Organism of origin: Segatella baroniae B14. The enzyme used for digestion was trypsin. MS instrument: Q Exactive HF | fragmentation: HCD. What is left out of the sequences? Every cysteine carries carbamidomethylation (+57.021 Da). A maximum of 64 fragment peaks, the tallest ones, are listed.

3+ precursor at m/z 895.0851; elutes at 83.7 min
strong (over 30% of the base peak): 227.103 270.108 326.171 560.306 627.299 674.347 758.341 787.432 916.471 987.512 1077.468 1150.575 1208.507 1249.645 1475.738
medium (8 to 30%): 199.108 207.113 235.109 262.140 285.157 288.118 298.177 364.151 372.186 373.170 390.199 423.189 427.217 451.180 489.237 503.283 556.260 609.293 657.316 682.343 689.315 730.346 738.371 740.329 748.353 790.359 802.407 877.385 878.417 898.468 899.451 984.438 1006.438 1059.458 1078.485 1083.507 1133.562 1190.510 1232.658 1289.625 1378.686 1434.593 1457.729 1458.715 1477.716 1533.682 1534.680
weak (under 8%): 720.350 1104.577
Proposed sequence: ASEYPSLEEAMPEVYAELNGIQDK
Confidence in the match: 0.99
Elemental formula: C117H179N27O43S
Monoisotopic mass: 2682.2371 Da
Precursor mass error: -1.3 ppm
Bonds covered: 18 of 23
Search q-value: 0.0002
Protein match: Pyruvate, phosphate dikinase (ppdK, D8DWY7)
Measured neutral mass: 2682.233 Da
Order not shown by the fragments: A1-E3, P5-L7, D23-K24
Fragment ions:
1150.575 y10
987.512 y9
1475.738 y13
916.471 y8
674.347 y6
227.103 PE internal
787.432 y7
560.306 y5
627.299 PSLEEA internal
1208.507 b11
326.171 PEV internal
1077.468 b10
270.108 b3-18
1249.645 y11
390.199 y3
288.118 b3
372.186 y3-18
556.260 PSLEE internal
738.371 y13^2
1458.715 y13-17
427.217 PSLE internal
199.108 PE-28 internal
1006.438 b9
373.170 y3-17
262.140 y2
1434.593 b13
877.385 b8
1190.510 b11-18
451.180 b4
1059.458 b10-18
898.468 y8-18
730.346 b7-18
503.283 y4
748.353 b7
899.451 y8-17
423.189 a4
1378.686 y12
1133.562 y10-17
235.109 YA internal
689.315 PEVYAE internal
364.151 YAE internal
657.316 y6-17
298.177 PSL internal
1457.729 y13-18
489.237 PEVY internal
1534.680 b14+i
1533.682 b14
285.157 LNG internal
207.113 YA-28 internal